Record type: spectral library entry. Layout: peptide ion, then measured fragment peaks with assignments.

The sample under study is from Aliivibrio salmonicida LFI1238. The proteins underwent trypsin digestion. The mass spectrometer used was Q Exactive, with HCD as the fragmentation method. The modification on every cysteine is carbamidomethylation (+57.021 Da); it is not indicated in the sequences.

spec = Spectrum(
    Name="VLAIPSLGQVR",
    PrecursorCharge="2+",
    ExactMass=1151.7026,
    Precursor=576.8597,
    mz=np.array([284.197,213.160,756.436,86.097,185.165,120.081,129.102,157.134,378.721,84.081,175.119,147.113,369.286,173.128,940.557,110.072,131.082,84.045,136.076,102.055,201.123,185.128,130.086,301.187,200.139,659.383,101.071,104.053,155.081,159.077,127.087,459.267,218.150,239.175,267.117,187.144,84.049,869.521,199.180,143.118,183.113,739.410,187.108,185.092,572.352,87.056,397.280,88.040,298.212,169.133,197.128,215.139,141.102,159.113,244.093,158.092,157.097,169.097,207.113,204.135,227.175,130.065,229.119,228.134]),
    h=np.array([100,99,92,88,48,22,19,17,16,15,14,12,11,10,10,10,10,9,9,8,8,7,7,6,6,6,6,6,6,5,5,5,5,5,4,4,4,4,4,4,4,4,3,3,3,3,3,3,3,3,3,3,3,3,2,2,2,2,2,2,2,2,2,2]),
    annotation=["b3","b2","y7","immonium L/I","a2","","","int(LA-CO)","y7^2+","","y1","","a4","int(SL-CO)","y9","","","immonium Q-NH3","","","int(SL)","int(LA)","","","int(QV-CO)","y6","immonium Q","","","","","y4","","","","","","y8","","","int(SL-H2O)","y7-NH3","","int(PS)","y5","","b4","","int(LAI)","","","","","","","y1-NH3","int(PS-CO)","","","","","","","int(QV)"]
)
Match confidence: 99%

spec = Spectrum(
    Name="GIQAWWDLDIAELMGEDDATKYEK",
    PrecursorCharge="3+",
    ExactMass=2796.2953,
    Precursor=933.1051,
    mz=np.array([299.171,1155.516,1286.557,370.208,1599.719,1081.505,1399.641,200.103,439.219,344.145,530.224,201.123,302.113,258.123,229.118,1528.683,739.398,567.314,854.424,969.452,488.193,300.155,258.144,1193.589,832.452,513.197,556.288,511.265,314.170,201.087,1121.511,214.097,386.183,668.363,325.187,1215.054,285.087,657.309,1713.808,971.462,242.150,528.299,276.155,457.229,429.198,240.134,542.283,1028.477,369.156,197.128,1827.826,1712.808,616.377,426.177,373.168,215.139,1510.672,345.171,1098.485,415.200,316.150,228.134,281.161,716.300]),
    h=np.array([100,60,43,42,38,33,30,25,24,24,23,21,20,20,19,19,18,17,16,14,14,13,13,12,12,12,12,12,11,11,11,11,11,11,10,10,10,10,10,10,10,9,9,9,9,9,9,9,9,8,8,8,8,8,8,7,7,7,7,7,7,7,6,6]),
    annotation=["b3","y10","y11","b4","y14","","y12","int(QA)","y3","int(DLD)","int(WDLD)","int(DL-CO)","int(WD)","int(AW)","int(DL)","y13","y6","y4","y7","y8","int(WWD)","int(DIA)","y2-H2O","","","","b5","","int(IAE)","int(AE)","y19^2+","","int(QAW)","y5","","","","","y15 isotope","","int(IQ)","","y2","int(DLDI)","int(DIAE)","","","y18^2+","","","y16","y15","","","int(WW)","","y13-H2O","int(WW-CO)","y9","int(WDL)","","","b3-H2O",""]
)
Match confidence: 99%